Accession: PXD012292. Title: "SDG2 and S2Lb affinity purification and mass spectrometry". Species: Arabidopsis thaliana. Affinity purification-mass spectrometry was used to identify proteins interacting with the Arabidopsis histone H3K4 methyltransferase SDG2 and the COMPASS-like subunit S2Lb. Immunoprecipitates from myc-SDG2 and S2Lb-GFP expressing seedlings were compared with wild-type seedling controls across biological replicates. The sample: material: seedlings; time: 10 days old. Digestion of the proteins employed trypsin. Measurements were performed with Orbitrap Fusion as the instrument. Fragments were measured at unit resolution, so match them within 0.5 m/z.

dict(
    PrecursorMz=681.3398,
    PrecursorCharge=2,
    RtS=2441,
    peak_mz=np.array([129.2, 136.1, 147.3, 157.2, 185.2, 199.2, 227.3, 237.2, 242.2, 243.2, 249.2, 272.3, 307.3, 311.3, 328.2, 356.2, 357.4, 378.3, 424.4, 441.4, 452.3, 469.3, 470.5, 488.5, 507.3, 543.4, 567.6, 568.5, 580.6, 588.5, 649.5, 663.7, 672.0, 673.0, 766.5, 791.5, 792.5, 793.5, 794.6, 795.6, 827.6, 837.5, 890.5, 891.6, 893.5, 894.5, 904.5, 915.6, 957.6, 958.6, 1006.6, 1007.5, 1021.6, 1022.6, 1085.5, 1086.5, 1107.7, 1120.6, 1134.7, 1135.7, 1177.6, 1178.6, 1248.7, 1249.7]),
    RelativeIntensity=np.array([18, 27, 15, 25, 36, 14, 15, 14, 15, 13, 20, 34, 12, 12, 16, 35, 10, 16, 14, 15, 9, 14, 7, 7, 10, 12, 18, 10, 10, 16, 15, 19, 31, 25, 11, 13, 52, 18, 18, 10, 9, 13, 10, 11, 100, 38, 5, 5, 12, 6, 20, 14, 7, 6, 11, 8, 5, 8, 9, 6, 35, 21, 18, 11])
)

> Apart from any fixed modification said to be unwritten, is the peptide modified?
Yes, this peptide has carbamidomethylation on C12.

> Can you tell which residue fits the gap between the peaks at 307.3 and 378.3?
The peaks are 71.0 apart, matching alanine (A) with residue mass 71.0.

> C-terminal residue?
It is lysine (K).

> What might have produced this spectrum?
IAGNITGDLEAC(cam)K [near certain]

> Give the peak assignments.
y1 at 147.3; y2 at 307.3; y3 at 378.3; y4 at 507.3; y7 at 792.5; y8 at 893.5; y9 at 1006.6; y10 at 1120.6; y11 at 1177.6; y12 at 1248.7; b2 at 185.2; b3 at 242.2; b4 at 356.2; b5 at 469.3; y1-H2O at 129.2; b5-NH3 at 452.3; b9-H2O at 837.5; a2 at 157.2; a4 at 328.2; a5 at 441.4; a9 at 827.6; parent-H2O++ at 672.0; b4 isotope at 357.4; y7 isotope at 793.5; y8 isotope at 894.5; y9 isotope at 1007.5; y11 isotope at 1178.6; y12 isotope at 1249.7

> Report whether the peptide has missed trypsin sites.
Missed sites: 0.

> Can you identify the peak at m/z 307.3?
m/z: 307.3 | Ion: y2 | Description: the last 2 residues (CK), charge 1+

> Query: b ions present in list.
b2, b3, b4 and b5.

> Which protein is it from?
Calmodulin-binding transcription activator 6 (CAMTA6, Q9LSP8), residues 598 to 610; it is shared, with other genes numbering 2.